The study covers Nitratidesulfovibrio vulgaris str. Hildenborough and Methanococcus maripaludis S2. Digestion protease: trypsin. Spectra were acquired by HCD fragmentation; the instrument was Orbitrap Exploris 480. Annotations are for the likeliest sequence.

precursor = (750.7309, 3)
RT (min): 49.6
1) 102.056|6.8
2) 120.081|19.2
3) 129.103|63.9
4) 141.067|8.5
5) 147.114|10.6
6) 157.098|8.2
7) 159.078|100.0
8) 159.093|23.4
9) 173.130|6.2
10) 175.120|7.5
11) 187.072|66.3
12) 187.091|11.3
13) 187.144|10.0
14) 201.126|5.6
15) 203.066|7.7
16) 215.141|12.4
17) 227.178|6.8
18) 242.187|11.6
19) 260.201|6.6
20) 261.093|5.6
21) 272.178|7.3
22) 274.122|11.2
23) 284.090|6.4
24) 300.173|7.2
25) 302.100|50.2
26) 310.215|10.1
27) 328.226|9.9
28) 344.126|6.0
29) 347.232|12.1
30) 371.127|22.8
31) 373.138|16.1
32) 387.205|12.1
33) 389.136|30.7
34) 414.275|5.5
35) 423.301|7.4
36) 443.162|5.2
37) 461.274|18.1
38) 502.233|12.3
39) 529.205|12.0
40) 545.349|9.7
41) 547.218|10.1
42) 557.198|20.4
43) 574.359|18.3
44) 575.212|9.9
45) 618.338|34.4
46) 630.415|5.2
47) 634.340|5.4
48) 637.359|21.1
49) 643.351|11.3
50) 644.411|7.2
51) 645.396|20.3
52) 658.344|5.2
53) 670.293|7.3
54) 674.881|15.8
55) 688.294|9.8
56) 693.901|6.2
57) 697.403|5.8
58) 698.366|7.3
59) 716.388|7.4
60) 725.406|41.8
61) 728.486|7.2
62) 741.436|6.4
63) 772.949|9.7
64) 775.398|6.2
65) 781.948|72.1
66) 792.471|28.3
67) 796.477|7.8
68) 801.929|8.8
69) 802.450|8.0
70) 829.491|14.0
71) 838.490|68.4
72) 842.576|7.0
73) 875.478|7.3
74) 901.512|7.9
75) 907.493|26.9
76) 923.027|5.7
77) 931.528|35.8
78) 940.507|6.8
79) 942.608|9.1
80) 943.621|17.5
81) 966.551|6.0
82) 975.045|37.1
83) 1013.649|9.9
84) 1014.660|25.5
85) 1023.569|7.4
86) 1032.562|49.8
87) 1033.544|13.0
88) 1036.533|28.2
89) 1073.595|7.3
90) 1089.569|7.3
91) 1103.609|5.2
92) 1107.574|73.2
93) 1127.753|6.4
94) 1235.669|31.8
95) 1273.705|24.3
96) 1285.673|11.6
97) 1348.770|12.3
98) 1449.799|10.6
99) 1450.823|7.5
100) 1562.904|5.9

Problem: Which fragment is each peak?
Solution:
y1: 147.114
y2: 260.201
y3: 347.232
y4: 461.274
y5: 574.359
y6: 645.396
y7: 792.471
y8: 907.493
y9: 1036.533
y10: 1107.574
y11: 1235.669
y11^2+: 618.338
y12^2+: 674.881
y13: 1449.799
y13^2+: 725.406
y14^2+: 781.948
y15^2+: 838.490
y16^2+: 931.528
y17^2+: 975.045
y18^2+: 1032.562
b2: 187.072
b3: 302.100
b4: 389.136
b5: 575.212
b6: 688.294
y1-18: 129.103
y2-18: 242.187
y10-18: 1089.569
y14-18^2+: 772.949
y15-18^2+: 829.491
b3-18: 284.090
b5-18: 557.198
b6-18: 670.293
a2: 159.078
a5: 547.218
internal SL-28: 173.130
internal LT-28: 187.144
internal SL: 201.126
internal DS: 203.066
internal LT: 215.141
internal LL: 227.178
internal WL-28: 272.178
internal SW: 274.122
internal WL: 300.173
internal LLT-18: 310.215
internal LLT: 328.226
internal SWL: 387.205
internal TLKA: 414.275
internal DSWL: 502.233
E immonium: 102.056
F immonium: 120.081
W immonium: 159.093

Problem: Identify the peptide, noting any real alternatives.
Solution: DADSWLLTLKAEDFALNSLK - 0.99
Probable co-eluting peptide: MELPILVVAPDTAEQVSAIVR, 3+, precursor 751.09. Ions: y1 175.120, b2 261.093, y6 644.411, b6 697.403, y8 901.512, y10 1073.595, y12 1285.673